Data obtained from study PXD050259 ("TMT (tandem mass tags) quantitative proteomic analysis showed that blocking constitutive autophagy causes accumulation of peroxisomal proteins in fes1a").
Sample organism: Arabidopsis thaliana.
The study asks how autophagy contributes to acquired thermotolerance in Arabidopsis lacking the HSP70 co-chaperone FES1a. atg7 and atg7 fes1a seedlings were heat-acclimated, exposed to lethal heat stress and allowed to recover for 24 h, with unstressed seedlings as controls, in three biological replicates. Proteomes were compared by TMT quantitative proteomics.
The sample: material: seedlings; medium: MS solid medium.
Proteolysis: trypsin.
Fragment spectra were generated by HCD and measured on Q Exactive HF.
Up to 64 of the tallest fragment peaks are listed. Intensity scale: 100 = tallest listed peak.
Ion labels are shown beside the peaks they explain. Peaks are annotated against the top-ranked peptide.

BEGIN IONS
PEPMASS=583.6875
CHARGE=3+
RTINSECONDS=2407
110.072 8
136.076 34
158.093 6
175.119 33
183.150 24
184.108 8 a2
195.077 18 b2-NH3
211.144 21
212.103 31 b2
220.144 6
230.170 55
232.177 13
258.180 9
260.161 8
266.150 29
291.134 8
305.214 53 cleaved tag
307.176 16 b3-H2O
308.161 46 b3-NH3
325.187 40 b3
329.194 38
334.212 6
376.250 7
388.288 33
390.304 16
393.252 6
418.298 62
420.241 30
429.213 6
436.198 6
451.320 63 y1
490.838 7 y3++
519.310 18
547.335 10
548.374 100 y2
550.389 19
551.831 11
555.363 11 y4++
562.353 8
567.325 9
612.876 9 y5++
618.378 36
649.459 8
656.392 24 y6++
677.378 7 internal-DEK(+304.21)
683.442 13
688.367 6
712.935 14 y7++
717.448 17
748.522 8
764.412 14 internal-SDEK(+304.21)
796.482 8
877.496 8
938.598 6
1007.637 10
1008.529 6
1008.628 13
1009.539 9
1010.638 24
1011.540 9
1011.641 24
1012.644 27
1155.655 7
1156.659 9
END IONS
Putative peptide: NPLLSDEK(+304.21)PK(+304.21) (0.99)
Modified residues: a TMTpro tag on K8 and a TMTpro tag on K10
Formula: C66[13C]14H135N15[15N]4O23
Theoretical neutral mass: 1748.0329 Da
Mass error: +4.4 ppm
Matched intensity: 37%
Observed mass: 1748.041 Da
Residues whose order the peaks leave open: N1-P2